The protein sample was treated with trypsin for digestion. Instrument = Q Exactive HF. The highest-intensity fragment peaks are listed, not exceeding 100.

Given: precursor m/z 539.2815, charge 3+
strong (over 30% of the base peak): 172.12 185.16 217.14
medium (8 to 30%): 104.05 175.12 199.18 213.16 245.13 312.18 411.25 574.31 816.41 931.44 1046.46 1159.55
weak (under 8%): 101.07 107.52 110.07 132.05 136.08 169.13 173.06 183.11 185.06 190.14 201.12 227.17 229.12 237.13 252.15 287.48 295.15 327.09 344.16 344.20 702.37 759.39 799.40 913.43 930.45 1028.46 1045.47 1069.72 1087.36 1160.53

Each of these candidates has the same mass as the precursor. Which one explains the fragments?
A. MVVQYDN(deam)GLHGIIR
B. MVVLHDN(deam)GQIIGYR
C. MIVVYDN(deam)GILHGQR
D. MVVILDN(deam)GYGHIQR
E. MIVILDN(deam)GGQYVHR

E = MIVILDN(deam)GGQYVHR. The matched b and y ions number 1 for A, 1 for B, 3 for C, 1 for D and 12 for E.

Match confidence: confident
Fragment assignments: 101.07 [immonium Q], 104.05 [immonium M], 110.07 [immonium H], 136.08 [immonium Y], 173.06 [N(deam)G internal], 175.12 [y1+], 185.16 [IV-CO internal], 199.18 [IL-CO internal], 201.12 [LD-CO internal], 213.16 [IV internal], 217.14 [a2+], 227.17 [IL internal], 229.12 [LD internal], 237.13 [VH internal], 245.13 [b2+], 295.15 [y2-NH3+], 312.18 [y2+], 344.20 [b3+], 411.25 [y3+], 574.31 [y4+], 702.37 [y5+], 759.39 [y6+], 816.41 [y7+], 931.44 [y8+], 1028.46 [y9-H2O+], 1046.46 [y9+], 1159.55 [y10+]